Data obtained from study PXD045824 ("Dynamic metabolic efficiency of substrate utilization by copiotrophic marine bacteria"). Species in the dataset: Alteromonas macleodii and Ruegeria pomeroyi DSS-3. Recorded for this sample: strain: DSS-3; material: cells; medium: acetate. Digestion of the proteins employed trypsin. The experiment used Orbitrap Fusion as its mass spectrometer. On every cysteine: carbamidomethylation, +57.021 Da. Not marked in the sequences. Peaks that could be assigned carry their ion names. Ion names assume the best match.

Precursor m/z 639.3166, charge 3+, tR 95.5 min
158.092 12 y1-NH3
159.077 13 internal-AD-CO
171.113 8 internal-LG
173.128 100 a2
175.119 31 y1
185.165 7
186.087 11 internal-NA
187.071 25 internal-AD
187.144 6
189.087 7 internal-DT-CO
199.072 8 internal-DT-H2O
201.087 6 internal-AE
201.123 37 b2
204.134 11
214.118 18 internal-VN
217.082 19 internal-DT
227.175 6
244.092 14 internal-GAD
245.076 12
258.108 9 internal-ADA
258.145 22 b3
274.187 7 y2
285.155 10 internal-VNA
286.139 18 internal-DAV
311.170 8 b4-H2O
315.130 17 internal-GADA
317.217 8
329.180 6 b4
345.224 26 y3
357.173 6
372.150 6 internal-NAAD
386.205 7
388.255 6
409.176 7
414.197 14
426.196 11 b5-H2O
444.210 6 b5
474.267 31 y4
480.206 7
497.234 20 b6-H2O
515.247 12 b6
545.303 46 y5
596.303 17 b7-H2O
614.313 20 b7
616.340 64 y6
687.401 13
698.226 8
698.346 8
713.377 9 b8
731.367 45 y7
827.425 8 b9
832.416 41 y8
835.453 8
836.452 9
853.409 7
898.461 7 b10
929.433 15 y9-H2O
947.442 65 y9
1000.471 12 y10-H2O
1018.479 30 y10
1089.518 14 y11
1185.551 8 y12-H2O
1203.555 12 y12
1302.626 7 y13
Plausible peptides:
- SLGADAVVNAADTDAAEAVR: 99%
Molecular formula: C78H130N24O32; Calculated mass: 1914.9283 Da; Precursor mass error: -0.2 ppm; Explained intensity: 86%; Bonds covered: 18 of 19; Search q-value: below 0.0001; Protein: Alcohol dehydrogenase, zinc-containing (SPO1889, Q5LS79); Precursor neutral mass: 1914.928 Da; Order not shown by the fragments: S1-L2